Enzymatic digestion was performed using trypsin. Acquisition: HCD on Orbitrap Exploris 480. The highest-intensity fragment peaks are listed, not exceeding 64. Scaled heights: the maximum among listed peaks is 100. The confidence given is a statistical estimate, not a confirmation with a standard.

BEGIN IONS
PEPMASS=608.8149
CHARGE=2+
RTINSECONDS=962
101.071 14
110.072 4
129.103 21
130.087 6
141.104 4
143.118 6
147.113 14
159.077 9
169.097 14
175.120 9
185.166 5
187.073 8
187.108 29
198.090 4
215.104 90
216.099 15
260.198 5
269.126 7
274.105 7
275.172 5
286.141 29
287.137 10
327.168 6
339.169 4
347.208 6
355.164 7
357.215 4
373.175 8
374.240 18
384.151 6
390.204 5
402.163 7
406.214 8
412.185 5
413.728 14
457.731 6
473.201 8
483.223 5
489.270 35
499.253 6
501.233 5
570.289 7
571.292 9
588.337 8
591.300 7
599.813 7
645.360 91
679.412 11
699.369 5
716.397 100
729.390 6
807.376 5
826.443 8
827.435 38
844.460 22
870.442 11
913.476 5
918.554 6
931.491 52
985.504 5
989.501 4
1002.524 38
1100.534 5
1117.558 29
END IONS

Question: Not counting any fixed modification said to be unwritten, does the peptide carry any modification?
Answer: None.

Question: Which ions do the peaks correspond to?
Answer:
y1+ +K: 147.113
y2+ +L: 260.198
y3+ +N: 374.240
y4+ +D: 489.270
y5+ +V: 588.337
y6+ +G: 645.360
y7+ +A: 716.397
y8+ +Q: 844.460
y9+ +S: 931.491
y10+ +A: 1002.524
y11+ +D: 1117.558
b2+ +VD: 215.104
b3+ +A: 286.141
b4+ +S: 373.175
b5+ +Q: 501.233
y1-H2O+: 129.103
y1-NH3+: 130.087
y3-NH3+: 357.215
y7-NH3+: 699.369
y8-H2O+: 826.443
y8-NH3+: 827.435
y8-H2O++: 413.728
y9-H2O+: 913.476
y9-NH3++: 457.731
y10-NH3+: 985.504
y11-NH3+: 1100.534
b4-H2O+: 355.164
b5-H2O+: 483.223
a2+: 187.108
precursor-H2O++: 599.813
int. AS: 159.077
int. DA: 187.073
int. SQ-H2O: 198.090
int. SQ: 216.099
int. ASQ-H2O: 269.126
int. DAS: 274.105
int. ASQ: 287.137
int. DASQ: 402.163
Q immonium: 101.071

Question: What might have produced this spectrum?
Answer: VDASQAGVDNLK
Confidence in the match: 0.99